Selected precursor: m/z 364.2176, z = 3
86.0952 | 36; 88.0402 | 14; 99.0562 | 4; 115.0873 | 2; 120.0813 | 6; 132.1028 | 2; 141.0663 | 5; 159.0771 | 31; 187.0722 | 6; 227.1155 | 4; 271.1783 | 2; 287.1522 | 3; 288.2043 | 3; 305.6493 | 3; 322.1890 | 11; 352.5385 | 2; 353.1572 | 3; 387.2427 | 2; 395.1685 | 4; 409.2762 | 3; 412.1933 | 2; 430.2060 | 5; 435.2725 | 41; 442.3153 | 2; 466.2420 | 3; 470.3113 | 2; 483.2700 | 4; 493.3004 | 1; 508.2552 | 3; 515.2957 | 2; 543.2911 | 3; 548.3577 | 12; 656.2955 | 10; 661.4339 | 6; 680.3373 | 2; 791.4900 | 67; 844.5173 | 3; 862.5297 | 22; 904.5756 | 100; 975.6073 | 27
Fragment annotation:
* 132.1028 = y1
* 288.2043 = y2
* 435.2725 = y3
* 548.3577 = y4
* 409.2762 = y6^2
* 904.5756 = y7
* 975.6073 = y8
* 187.0722 = b2
* 430.2060 = b4
* 543.2911 = b5
* 271.1783 = y2-17
* 412.1933 = b4-18
* 88.0402 = a1
* 159.0771 = a2
* 515.2957 = a5
* 470.3113 = internal-SRLI
* 86.0952 = Imm-L/I
* 120.0813 = Imm-F
Proposed peptides:
  DASRLIFRL: almost certain, 99%
Modified residues: none | Theoretical neutral mass: 1089.6295 Da | Precursor error: +1.4 ppm | Explained intensity: 64% | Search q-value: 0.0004 | Taxon: Homo sapiens | Precursor neutral mass: 1089.631 Da

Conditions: Derived from Homo sapiens. The sample: extract: MHC class I immunoprecipitated peptides. No protease was added before measurement. The experiment used orbitrap as its mass spectrometer.